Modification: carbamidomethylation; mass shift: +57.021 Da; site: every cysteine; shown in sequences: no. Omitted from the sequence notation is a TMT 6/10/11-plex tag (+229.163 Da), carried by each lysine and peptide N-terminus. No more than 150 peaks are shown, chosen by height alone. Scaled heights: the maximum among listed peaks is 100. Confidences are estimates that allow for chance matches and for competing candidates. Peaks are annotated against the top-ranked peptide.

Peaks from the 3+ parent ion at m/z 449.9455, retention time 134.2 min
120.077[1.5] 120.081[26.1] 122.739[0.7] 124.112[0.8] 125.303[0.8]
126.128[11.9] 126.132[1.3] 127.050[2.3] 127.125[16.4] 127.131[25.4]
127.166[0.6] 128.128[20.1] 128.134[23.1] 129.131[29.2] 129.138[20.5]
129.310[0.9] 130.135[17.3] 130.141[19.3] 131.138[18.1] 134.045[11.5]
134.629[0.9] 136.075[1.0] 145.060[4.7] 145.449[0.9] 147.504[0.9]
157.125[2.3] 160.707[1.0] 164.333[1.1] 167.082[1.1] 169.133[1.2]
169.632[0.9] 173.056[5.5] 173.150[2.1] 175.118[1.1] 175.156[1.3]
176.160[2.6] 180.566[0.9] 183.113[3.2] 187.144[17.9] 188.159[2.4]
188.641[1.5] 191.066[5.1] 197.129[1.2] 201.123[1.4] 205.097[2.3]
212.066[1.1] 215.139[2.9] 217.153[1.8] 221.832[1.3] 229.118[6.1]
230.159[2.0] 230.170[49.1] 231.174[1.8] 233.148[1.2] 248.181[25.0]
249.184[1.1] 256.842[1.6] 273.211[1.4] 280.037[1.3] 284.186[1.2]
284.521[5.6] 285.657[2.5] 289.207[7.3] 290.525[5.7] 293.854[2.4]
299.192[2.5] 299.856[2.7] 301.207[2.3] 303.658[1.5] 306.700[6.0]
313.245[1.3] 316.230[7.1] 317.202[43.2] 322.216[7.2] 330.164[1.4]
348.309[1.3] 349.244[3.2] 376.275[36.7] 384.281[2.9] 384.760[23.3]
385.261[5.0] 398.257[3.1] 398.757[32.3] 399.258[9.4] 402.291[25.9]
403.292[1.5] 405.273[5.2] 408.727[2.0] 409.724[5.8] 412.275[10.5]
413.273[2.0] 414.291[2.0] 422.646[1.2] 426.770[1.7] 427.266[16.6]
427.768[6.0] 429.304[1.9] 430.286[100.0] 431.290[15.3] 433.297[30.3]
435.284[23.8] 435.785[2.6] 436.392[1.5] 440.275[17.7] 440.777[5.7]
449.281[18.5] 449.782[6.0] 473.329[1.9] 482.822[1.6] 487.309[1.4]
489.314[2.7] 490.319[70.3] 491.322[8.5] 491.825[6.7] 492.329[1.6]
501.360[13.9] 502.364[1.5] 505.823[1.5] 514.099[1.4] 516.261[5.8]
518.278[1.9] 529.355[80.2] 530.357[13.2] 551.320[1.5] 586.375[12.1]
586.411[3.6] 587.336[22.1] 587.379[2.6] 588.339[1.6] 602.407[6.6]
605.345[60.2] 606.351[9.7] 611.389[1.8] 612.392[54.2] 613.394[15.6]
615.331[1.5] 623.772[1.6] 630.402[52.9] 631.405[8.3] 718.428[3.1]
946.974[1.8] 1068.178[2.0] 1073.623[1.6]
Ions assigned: 376.275 -> y1 +K, 188.641 -> y1++, 433.297 -> y2 +G, 217.153 -> y2++, 490.319 -> y3 +G, 605.345 -> y4 +D, 718.428 -> y5 +L, 317.202 -> b1 +S, 430.286 -> b2 +I, 529.355 -> b3 +V, 630.402 -> b4 +T, 587.336 -> y4-H2O, 412.275 -> b2-H2O, 612.392 -> b4-H2O, 289.207 -> a1, 402.291 -> a2, 501.360 -> a3, 602.407 -> a4, 145.060 -> DG-CO internal, 173.056 -> DG internal, 183.113 -> VT-H2O internal, 187.144 -> TL-CO internal, 197.129 -> TL-H2O internal, 201.123 -> VT internal, 215.139 -> TL internal, 229.118 -> LD internal, 330.164 -> TLD internal, 230.170 -> cleaved tag, 126.128 -> reporter, 126.132 -> reporter, 127.125 -> reporter, 127.131 -> reporter, 128.128 -> reporter, 128.134 -> reporter, 129.131 -> reporter, 129.138 -> reporter, 130.135 -> reporter, 130.141 -> reporter, 131.138 -> reporter, 231.174 -> cleaved tag M+1, 403.292 -> a2 M+1, 431.290 -> b2 M+1, 491.322 -> y3 M+1, 492.329 -> y3 M+2, 502.364 -> a3 M+1, 530.357 -> b3 M+1, 588.339 -> y4-H2O M+1, 606.351 -> y4 M+1, 613.394 -> b4-H2O M+1, 631.405 -> b4 M+1
Best hit: SIVTLDGGK, probability 0.99
Mods: only the fixed ones
Intensity explained: 71%
Bonds covered: 8 of 8
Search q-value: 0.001
Protein match: Fatty acid-binding protein, heart (FABP3, P05413)
Position in protein: 83-91
Taxon: Homo sapiens
Neutral mass: 1346.815 Da
Order taken from the database: none

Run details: Sample species: Homo sapiens. Digest: trypsin. MS/MS on Q Exactive, fragmentation by HCD.